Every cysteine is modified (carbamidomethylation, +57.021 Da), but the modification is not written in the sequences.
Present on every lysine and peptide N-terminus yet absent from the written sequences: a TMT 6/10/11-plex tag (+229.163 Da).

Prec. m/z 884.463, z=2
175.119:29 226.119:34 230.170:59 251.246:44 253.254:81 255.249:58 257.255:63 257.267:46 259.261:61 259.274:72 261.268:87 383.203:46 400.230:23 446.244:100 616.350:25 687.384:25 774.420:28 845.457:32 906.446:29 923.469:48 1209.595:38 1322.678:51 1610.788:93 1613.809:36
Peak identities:
ion	m/z
y1 +R	175.119
y3 +PQ	400.230
y9	923.469
y13	1209.595
y14 +I	1322.678
b2 +TD	446.244
b4 +IG	616.350
b5 +A	687.384
b6 +S	774.420
b7 +A	845.457
y3-17	383.203
y9-17	906.446
int APG	226.119
tag ion	230.170
Shortlist:
* TDIGASAPGSGPQPQR: secure, 99%
Molecular formula: C71[13C]4H123N22[15N]O26
Explained intensity: 47%
Bond coverage: 8 of 15
Protein match: Uncharacterized protein (MGAL_10B020945, A0A8B6FME8)
Location: 287-302
Neutral mass: 1766.911 Da

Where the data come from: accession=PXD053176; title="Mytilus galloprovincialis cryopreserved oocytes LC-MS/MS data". The sample originates from Mytilus galloprovincialis. Recorded for this sample: material: oocytes; multiplexed conditions: seawater control, DMSO 1.5 M, ethylene glycol 1.5 M, each cryoprotectant with flash freezing or monitored slow freezing; fraction: 3. The proteins were cleaved with trypsin. Measurements were performed with LTQ Orbitrap Elite as the instrument.